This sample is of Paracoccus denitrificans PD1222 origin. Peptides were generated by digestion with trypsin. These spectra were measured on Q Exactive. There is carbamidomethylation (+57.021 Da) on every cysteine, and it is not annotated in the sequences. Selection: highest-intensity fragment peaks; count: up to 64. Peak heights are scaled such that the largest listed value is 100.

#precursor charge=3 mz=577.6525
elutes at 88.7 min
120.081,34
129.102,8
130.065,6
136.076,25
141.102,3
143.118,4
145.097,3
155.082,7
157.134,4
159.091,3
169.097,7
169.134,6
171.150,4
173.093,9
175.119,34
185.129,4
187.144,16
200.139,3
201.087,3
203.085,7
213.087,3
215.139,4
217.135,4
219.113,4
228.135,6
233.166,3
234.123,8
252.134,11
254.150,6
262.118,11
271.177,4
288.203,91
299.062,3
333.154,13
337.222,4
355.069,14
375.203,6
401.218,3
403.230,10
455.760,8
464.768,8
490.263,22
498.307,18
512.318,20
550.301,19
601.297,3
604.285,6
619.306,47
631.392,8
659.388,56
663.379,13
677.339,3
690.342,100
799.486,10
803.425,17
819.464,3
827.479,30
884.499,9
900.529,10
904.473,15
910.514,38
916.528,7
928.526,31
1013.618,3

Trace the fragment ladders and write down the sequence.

The neutral mass of the precursor (m/z 577.6525, 3+) is 1729.936 Da.

With water plus a proton (19.018) as the starting point, the y ladder from the C-terminus reads:
y1 175.119: +156.101 = R
y2 288.203: +113.084 = L/I
y3 403.230: +115.027 = D
y4 490.263: +87.033 = S
y5 619.306: +129.043 = E
y6 690.342: +71.036 = A
y7 803.425: +113.083 = L/I
y8 904.473: +101.048 = T
Remainder from the last y ion to MH+: 826.47 = a stretch that the mass alone does not identify

b series | from N-terminus | start H+ (1.007):
b(n) 512.318: +511.311 = a stretch that the mass alone does not identify
b(n) 659.388: +147.070 = F
b(n) 827.479: +168.091 = a gap (could be A + P, in either order)
b(n) 928.526: +101.047 = T

Partial sequence: <511.311>F<168.091>TLAESDLR. Read L as L or I.

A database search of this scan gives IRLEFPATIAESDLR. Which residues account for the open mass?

511.311 = IRLE (calculated 511.312)
168.091 = PA (calculated 168.090)
The peptide's calculated mass is 1729.936 Da.

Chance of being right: 0.99
Marked peaks: 120.081 is imm(F), 141.102 is int(PA-CO), 145.097 is int(AT-CO), 155.082 is int(AT-H2O), 157.134 is int(IA-CO), 169.097 is int(PA), 173.093 is int(AT), 175.119 is y1+, 185.129 is int(IA), 187.144 is int(TI-CO), 201.087 is int(AE), 215.139 is int(TI), 271.177 is y2-NH3+, 288.203 is y2+, 403.230 is y3+, 455.760 is b8-H2O++, 464.768 is b8++, 490.263 is y4+, 512.318 is b4+, 601.297 is y5-H2O+, 619.306 is y5+, 631.392 is a5+, 659.388 is b5+, 690.342 is y6+, 799.486 is a7+, 803.425 is y7+, 827.479 is b7+, 900.529 is a8+, 904.473 is y8+, 910.514 is b8-H2O+, 928.526 is b8+